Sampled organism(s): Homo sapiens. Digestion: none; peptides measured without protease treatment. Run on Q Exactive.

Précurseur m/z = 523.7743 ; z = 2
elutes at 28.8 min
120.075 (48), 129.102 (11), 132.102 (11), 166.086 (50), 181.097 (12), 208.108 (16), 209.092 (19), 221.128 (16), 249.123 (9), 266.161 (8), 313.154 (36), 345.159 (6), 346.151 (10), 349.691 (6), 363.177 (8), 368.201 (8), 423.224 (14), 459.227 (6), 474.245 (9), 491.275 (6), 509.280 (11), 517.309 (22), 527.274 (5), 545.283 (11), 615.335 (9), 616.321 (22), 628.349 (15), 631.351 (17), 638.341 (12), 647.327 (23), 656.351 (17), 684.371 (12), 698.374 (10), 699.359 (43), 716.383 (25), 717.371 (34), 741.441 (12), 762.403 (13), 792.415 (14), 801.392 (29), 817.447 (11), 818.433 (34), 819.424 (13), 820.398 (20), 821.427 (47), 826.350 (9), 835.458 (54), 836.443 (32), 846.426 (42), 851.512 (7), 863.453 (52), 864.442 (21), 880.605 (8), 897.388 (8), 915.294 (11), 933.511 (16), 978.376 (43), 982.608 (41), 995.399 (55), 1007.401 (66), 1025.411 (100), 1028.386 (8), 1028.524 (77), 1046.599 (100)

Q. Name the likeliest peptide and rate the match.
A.
#1 QPHKAATFF | 99%

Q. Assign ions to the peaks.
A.
863.453	b8-H2O
166.086	y1
821.427	y7
313.154	y2
717.371	b7-NH3
716.383	b7-H2O
616.321	b6-NH3
864.442	b8-NH3
209.092	b2-NH3
208.108	b2-H2O
684.371	y6
545.283	b5-NH3
346.151	b3-NH3
474.245	b4-NH3
615.335	b6-H2O
363.177	b3
491.275	b4

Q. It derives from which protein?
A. Adenosine kinase (ADK, P55263), residues 96 to 104.

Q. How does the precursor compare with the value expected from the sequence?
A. m/z (calc) = 523.7745; error = -0.4 ppm.

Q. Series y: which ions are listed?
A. y1, y2, y6 and y7.

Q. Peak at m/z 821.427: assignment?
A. What appears at m/z 821.427 is y7, namely the last 7 residues (HKAATFF), charge 1+.